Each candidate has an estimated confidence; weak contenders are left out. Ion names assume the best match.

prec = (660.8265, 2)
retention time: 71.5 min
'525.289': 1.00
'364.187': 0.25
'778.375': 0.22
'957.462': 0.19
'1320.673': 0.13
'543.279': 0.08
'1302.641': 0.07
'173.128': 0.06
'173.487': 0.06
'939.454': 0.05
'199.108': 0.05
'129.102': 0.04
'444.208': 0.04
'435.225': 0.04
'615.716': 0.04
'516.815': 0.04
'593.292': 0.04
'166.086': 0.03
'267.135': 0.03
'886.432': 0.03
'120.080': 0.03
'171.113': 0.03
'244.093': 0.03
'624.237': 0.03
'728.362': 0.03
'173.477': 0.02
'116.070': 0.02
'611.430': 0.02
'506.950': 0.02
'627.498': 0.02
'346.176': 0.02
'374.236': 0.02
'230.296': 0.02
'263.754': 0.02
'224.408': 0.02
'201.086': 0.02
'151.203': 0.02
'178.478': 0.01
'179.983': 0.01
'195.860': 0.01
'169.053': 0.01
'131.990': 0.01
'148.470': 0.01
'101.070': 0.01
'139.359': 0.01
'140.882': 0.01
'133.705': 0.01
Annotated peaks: Imm-Q (101.07), Imm-F (120.08), y1 (166.09), a2 (173.13), y2 (267.14), y3-H2O (346.18), y3 (364.19), y4 (435.23), b4 (444.21), b5 (543.28), y6 (593.29), b7 (728.36), y8 (778.38), b9 (886.43), b10-H2O (939.45), b10 (957.46)
Rank 1: SLQDVGQSAAPTF
Reliability: firm
PTMs: none; Chemical formula: C57H89N15O21; Precursor mass error: +2.0 ppm; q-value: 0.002; From protein: Microtubule-associated protein 4 (MAP4, P27816); Residues: 609-621; Taxon: Homo sapiens; Observed mass: 1319.638 Da

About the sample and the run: Sampled organism(s): Homo sapiens. Sample conditions: run type: fraction series; strain: SK-N-MC expressing HLA-A*02:01; material: cells; health: Ewing sarcoma; treatment: untreated; extract: HLA class I peptides (bb7.2 immunoprecipitation); fraction: 8. No enzymatic digestion preceded the measurement of these peptides. MS instrument: Orbitrap Fusion.